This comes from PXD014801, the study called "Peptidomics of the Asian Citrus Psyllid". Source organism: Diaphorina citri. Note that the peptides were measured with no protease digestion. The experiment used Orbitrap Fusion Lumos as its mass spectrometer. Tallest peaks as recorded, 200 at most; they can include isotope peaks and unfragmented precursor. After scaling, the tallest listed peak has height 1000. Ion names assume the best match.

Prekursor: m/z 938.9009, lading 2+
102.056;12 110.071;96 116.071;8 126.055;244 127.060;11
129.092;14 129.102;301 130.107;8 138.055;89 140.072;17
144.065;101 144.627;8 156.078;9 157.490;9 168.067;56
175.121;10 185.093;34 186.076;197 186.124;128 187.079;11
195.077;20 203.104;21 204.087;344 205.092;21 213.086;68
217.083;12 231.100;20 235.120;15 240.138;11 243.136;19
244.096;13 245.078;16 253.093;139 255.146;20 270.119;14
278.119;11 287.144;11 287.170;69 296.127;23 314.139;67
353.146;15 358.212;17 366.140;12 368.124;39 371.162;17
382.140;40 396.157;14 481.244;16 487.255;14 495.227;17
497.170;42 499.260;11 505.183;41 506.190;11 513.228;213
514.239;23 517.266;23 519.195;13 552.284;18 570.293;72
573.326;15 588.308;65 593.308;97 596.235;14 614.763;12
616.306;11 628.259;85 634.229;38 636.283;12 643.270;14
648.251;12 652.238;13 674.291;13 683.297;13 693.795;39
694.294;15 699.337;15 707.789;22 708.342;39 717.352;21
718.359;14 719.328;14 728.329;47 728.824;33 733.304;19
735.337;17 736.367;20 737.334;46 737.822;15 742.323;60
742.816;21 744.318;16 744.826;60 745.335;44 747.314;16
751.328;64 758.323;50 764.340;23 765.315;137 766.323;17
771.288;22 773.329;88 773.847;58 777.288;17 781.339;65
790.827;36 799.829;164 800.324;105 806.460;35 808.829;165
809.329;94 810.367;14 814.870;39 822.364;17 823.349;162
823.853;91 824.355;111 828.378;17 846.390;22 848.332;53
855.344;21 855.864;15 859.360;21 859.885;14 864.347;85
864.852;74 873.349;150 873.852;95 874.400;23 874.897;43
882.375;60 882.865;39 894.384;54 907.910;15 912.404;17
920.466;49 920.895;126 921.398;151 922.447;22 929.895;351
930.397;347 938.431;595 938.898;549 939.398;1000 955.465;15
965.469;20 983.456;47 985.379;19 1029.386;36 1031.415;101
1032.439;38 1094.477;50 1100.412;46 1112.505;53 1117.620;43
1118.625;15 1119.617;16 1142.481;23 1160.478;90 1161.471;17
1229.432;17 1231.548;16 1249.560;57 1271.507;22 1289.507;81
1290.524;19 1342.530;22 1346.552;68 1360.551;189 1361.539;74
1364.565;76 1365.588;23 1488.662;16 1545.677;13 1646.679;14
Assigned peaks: 513.228 (y4), 628.259 (y5), 765.315 (y6), 1031.415 (y8), 1160.478 (y9), 1289.507 (y10), 1360.551 (y11), 1488.662 (y12), 744.826 (y12^2), 1545.677 (y13), 773.329 (y13^2), 874.400 (y15^2), 231.100 (b2), 517.266 (b5), 588.308 (b6), 717.352 (b7), 846.390 (b8), 983.456 (b9), 1112.505 (b10), 1249.560 (b11), 1364.565 (b12), 751.328 (b13^2), 808.829 (b14^2), 873.349 (b15^2), 243.136 (y2-H2O), 495.227 (y4-H2O), 747.314 (y6-H2O), 1271.507 (y10-H2O), 1342.530 (y11-H2O), 764.340 (y13-H2O^2), 814.870 (y14-H2O^2), 213.086 (b2-H2O), 314.139 (b3-H2O), 371.162 (b4-H2O), 499.260 (b5-H2O), 570.293 (b6-H2O), 699.337 (b7-H2O), 828.378 (b8-H2O), 1094.477 (b10-H2O), 1231.548 (b11-H2O), 1346.552 (b12-H2O), 674.291 (b12-NH3^2), 742.323 (b13-H2O^2), 742.816 (b13-NH3^2), 799.829 (b14-H2O^2), 864.347 (b15-H2O^2), 102.056 (a1), 203.104 (a2), 929.895 (precursor-H2O^2), 186.124 (internal-GK), 217.083 (internal-DE-CO), 245.078 (internal-DE), 253.093 (internal-HD), 358.212 (internal-TGKA), 368.124 (internal-DHD), 382.140 (internal-EHD), 396.157 (internal-EEH), 497.170 (internal-DHDE), 505.183 (internal-HDHD), 519.195 (internal-HEHD), 110.071 (immonium H), 506.190 (internal-HDHD iso1), 718.359 (b7 iso1), 745.335 (y12^2 iso1), 766.323 (y6 iso1), 800.324 (b14-H2O^2 iso1), 809.329 (b14^2 iso1), 864.852 (b15-H2O^2 iso1), 873.852 (b15^2 iso1), 874.897 (y15^2 iso1), 930.397 (precursor-H2O^2 iso1), 1161.471 (y9 iso1)
Suggested sequence: ETTGKAEEHEHDHDEL
Estimated probability: 0.99
Monoisotopic mass: 1875.7871 Da
Precursor error: +0.1 ppm
Bond coverage: 15 of 15
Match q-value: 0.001
Source protein: Calreticulin (LOC103507061, A0A3Q0IT49)
Protein's organism: Diaphorina citri
Stretches of unproven order: none